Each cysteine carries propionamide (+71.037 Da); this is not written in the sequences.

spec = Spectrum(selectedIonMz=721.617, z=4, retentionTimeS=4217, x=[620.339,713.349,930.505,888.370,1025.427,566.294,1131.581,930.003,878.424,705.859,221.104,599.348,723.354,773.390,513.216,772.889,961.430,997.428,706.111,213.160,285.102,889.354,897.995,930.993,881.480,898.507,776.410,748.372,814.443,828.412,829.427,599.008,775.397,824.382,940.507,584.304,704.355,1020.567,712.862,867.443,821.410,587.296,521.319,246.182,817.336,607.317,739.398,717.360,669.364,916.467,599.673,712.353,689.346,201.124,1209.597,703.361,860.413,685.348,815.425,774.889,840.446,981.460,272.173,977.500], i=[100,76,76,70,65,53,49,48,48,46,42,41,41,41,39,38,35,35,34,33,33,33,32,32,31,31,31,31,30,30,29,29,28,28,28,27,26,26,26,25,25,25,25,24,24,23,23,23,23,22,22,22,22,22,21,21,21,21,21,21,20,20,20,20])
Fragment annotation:
246.182  y2
587.296  y5
821.410  y7
878.424  y8
776.410  y14++
881.480  y16++
930.003  y17++
620.339  y17+++
285.102  b2
817.336  b6
888.370  b7
1025.427  b8
513.216  b8++
723.354  b12++
772.889  b13++
829.427  b14++
221.104  b2-CH4SO
961.430  b8-CH4SO
997.428  a8
717.360  p-NH3++++
773.390  b13++ iso1
930.505  y17++ iso1
Best match: M(ox)HEQQFAHPPLLVLNSFGPHGM(ox)HVK
Estimated probability: 90%
Modified residues: oxidation on M1 and oxidation on M22
Elemental formula: C130H195N37O34S2
Calculated monoisotopic mass: 2882.4109 Da
Explained intensity: 43%
Protein's organism: Homo sapiens
Neutral mass: 2882.439 Da
Order not fixed by the main ion series: M1-H2, E3-F6, P10-L11, N15-F17, P19-H20, G21-H23, V24-K25

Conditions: Sampled organism(s): Homo sapiens. The digestion used trypsin. Fragmentation: HCD; instrument: Q Exactive HF.